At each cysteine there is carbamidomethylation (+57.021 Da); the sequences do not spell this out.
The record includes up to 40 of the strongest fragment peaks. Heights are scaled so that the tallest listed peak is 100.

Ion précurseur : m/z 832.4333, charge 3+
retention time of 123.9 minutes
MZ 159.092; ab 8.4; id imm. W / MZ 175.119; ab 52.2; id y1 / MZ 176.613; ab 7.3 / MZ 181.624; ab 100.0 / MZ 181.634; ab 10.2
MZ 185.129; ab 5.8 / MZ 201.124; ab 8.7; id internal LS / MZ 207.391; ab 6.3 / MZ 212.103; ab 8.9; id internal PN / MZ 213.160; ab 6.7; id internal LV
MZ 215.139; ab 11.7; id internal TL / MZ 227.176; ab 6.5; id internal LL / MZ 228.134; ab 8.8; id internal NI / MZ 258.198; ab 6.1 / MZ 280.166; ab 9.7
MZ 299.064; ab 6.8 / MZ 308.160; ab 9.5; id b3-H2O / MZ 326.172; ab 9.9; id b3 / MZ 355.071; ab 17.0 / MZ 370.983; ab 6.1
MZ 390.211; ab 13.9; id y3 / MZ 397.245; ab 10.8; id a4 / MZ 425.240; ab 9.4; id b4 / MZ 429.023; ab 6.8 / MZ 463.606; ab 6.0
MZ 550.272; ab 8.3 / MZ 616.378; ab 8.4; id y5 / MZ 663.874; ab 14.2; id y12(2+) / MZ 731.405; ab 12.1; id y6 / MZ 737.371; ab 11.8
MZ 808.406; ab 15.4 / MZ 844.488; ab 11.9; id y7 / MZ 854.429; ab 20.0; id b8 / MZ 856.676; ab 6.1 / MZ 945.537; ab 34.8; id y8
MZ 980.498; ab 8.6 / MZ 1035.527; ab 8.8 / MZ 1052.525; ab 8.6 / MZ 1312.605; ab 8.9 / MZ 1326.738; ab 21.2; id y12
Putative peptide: [Gln->pyro-Glu]-QTLVSDNIEWPNGITLDLLSQR, 90%
Elemental formula: C110H175N29O37
Backbone bonds with an ion: 10 of 21
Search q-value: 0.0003
Neutral mass: 2494.278 Da

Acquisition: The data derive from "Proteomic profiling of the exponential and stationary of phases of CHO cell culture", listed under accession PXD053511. Sample origin: Cricetulus griseus. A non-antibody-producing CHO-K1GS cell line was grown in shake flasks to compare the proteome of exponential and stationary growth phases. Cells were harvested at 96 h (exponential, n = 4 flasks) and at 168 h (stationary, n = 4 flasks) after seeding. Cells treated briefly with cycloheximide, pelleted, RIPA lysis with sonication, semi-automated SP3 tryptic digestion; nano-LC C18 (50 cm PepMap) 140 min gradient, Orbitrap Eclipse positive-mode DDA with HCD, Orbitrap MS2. Digestion of the proteins employed trypsin. Instrument and fragmentation method: Orbitrap Eclipse, HCD.